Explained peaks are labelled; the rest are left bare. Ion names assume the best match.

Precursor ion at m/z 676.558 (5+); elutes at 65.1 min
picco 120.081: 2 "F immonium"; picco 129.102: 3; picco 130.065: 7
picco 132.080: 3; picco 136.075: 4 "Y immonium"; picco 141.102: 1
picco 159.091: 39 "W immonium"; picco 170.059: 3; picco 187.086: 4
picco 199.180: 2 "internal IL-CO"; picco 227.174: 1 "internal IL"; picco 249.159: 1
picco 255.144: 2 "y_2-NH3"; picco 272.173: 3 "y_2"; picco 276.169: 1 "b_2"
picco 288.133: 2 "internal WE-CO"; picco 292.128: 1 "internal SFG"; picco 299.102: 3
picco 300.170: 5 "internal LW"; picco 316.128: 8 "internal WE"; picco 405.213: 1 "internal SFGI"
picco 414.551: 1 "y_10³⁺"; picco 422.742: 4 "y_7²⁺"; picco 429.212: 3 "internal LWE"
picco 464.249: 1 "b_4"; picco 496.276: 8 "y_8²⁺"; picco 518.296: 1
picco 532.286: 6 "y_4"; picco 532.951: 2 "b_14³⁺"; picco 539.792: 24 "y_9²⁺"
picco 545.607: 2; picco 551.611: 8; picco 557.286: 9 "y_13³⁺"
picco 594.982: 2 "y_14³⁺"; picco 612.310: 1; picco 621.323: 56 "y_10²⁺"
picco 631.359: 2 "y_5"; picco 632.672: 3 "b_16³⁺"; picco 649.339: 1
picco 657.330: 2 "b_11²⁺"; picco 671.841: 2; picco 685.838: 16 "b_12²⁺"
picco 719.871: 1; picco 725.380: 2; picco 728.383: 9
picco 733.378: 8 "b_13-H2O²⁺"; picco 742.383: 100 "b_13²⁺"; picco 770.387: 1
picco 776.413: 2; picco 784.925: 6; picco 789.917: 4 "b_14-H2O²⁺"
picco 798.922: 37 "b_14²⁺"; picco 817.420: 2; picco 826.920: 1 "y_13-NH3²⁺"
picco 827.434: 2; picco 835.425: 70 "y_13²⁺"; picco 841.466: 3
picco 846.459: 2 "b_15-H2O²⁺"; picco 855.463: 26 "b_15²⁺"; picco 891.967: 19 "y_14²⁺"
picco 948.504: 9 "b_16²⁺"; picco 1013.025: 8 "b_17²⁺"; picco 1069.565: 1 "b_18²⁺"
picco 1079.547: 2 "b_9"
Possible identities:
#1 KFSTKSDVWSFGILLWEIYSFGRVPYPR, high
Calculated mass: 3377.7601 Da
Bonds covered: 17 of 27
Neutral mass: 3377.754 Da
Order taken from the database: K1-F2, S3-T4, K5-W9, S10-F11, G22-R23, P25-Y26, P27-R28

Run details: Sample origin: Homo sapiens. The enzyme used for digestion was trypsin. Fragmentation method: HCD.